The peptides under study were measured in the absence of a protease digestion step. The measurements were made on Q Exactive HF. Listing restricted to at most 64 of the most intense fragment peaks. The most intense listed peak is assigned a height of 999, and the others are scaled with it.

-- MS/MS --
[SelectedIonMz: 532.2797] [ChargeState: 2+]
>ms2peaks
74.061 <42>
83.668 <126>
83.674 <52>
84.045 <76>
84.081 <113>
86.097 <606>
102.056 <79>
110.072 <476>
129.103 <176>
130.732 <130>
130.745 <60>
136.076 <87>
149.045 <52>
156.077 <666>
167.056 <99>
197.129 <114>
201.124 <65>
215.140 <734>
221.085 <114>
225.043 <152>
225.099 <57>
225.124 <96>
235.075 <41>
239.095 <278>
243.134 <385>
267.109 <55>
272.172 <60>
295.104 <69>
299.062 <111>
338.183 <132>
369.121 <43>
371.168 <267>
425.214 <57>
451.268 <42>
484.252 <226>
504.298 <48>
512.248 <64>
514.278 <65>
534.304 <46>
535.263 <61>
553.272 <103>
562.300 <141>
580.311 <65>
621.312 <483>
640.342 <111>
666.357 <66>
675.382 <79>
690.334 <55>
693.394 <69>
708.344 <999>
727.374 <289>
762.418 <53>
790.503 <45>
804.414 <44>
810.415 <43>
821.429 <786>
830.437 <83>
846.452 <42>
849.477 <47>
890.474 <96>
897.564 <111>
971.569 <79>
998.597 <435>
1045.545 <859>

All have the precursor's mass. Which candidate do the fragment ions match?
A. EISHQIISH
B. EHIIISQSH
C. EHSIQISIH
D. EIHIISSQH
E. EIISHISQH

It is E, EIISHISQH.

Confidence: very high, 99%
Peaks accounted for: 156.077 is y1, 371.168 is y3, 484.252 is y4, 621.312 is y5, 708.344 is y6, 821.429 is y7, 243.134 is b2, 580.311 is b5, 693.394 is b6, 267.109 is y2-NH3, 690.334 is y6-H2O, 225.124 is b2-H2O, 562.300 is b5-H2O, 675.382 is b6-H2O, 762.418 is b7-H2O, 890.474 is b8-H2O, 102.056 is a1, 215.140 is a2, 201.124 is IS internal, 225.099 is SH internal, 338.183 is ISH internal, 425.214 is SHIS internal, 451.268 is IISH internal, 84.045 is immonium E-H2O, 86.097 is immonium L/I, 110.072 is immonium H